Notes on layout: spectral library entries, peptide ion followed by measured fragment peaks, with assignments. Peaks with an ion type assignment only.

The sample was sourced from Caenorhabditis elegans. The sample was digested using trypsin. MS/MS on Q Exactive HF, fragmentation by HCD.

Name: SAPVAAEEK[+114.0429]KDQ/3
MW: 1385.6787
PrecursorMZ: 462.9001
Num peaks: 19
102.0554 12 imm(E)
130.0500 10 y1-17
131.0816 100 a2
147.0764 17 y1
159.0764 41 b2
169.1335 68 internal PV-28
197.1285 41 internal PV
268.1653 19 internal APV
339.2024 10 internal APVA
390.1988 14 y3
410.2105 18 y10^3+
468.2444 6 internal PVAAE
516.7519 12 y8^2+
614.8120 23 y10^2+
632.3414 8 y4
761.3804 7 y5
890.4224 6 y6
961.4590 11 y7
1032.4963 23 y8
Certainty: highly likely

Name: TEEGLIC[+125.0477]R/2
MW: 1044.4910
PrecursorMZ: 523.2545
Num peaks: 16
74.0607 24 a1
84.0449 11 imm(E-18)
86.0970 66 imm(L/I)
102.0553 13 imm(E)
175.1190 12 y1
203.1026 100 a2
213.0870 8 b2-18
231.0975 65 b2
386.1489 9 y2-17
403.1759 20 y2
516.2598 22 y3
629.3416 7 y4
686.3656 56 y5
797.3971 10 y6-18
815.4080 93 y6
944.4527 8 y7
Certainty: almost certain

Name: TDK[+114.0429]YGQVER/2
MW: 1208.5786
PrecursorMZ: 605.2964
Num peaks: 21
84.0449 3 imm(E-18)
101.0713 3 imm(Q)
175.1189 20 y1
189.0869 8 a2
217.0818 9 b2
304.1614 14 y2
358.1721 5 internal DK[+114.0429]
403.2298 15 y3
406.2086 6 internal K[+114.0429]Y
441.2091 9 b3-18
459.2198 30 b3
497.2593 36 y7^2+
521.2342 3 internal DK[+114.0429]Y
531.2886 8 y4
554.7729 9 y8^2+
588.3101 92 y5
594.2877 4 a4
596.2917 10 prec-18^2+
622.2832 9 b4
751.3732 100 y6
993.5117 15 y7
Certainty: almost certain

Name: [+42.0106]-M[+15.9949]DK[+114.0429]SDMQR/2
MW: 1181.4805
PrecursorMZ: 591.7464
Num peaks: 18
162.0583 9 a1
175.1190 29 y1
190.0532 88 b1
247.0745 6 internal DM
303.1774 16 y2
305.0804 5 b2
358.1719 11 internal DK[+114.0429]
434.2179 32 y3
439.7112 15 y6^2+
483.2198 7 b3-64
497.2249 17 y7^2+
531.2374 12 y4-18
549.2450 26 y4
559.7485 33 prec-64^2+
582.7406 5 prec-18^2+
636.2770 100 y5
878.4153 18 y6
993.4423 56 y7
Certainty: almost certain

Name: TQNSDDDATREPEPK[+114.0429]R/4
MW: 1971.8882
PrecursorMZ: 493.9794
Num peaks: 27
175.1189 17 y1
202.0822 7 internal NS
203.0661 5 internal SD
212.1029 5 b2-18
230.1134 46 b2
257.6583 25 y3^2+
344.1565 7 b3
417.2567 7 y2
431.1886 7 b4
497.2820 6 y3-17
513.2787 8 y7^2+
514.3098 100 y3
546.2157 8 b5
554.7966 10 y8-18^2+
563.8018 45 y8^2+
590.3149 8 y9-18^2+
599.3202 42 y9^2+
608.7426 5 b11-17^2+
617.2515 7 b11^2+
647.8283 5 y10-18^2+
656.8334 28 y10^2+
661.2424 7 b6
714.3470 22 y11^2+
740.4041 9 y5
771.8603 13 y12^2+
776.2687 8 b7
815.3760 13 y13^2+
Certainty: almost certain

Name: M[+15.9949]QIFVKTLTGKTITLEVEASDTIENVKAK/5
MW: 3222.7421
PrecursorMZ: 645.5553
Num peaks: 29
229.1182 23 internal EV
243.1338 10 internal LE
276.1010 40 b2
346.2447 23 y3
389.1848 38 b3
401.2407 25 y7^2+
445.3128 10 y4
451.7689 15 y8^2+
509.2834 12 y9^2+
536.2533 15 b4
552.7983 26 y10^2+
559.3564 41 y5
588.3163 32 y11^2+
635.3232 17 b5
643.8325 19 y12-18^2+
652.8378 35 y12^2+
670.3884 12 y6-18
688.3985 100 y6
702.3719 31 y13^2+
766.8933 19 y14^2+
801.4825 39 y7
902.5284 30 y8
911.0134 23 b16^2+
911.5135 28 b16^2+ iso1
960.5475 10 b17^2+
1017.5571 21 y9
1104.5896 30 y10
1175.6273 21 y11
1304.6707 11 y12
Certainty: almost certain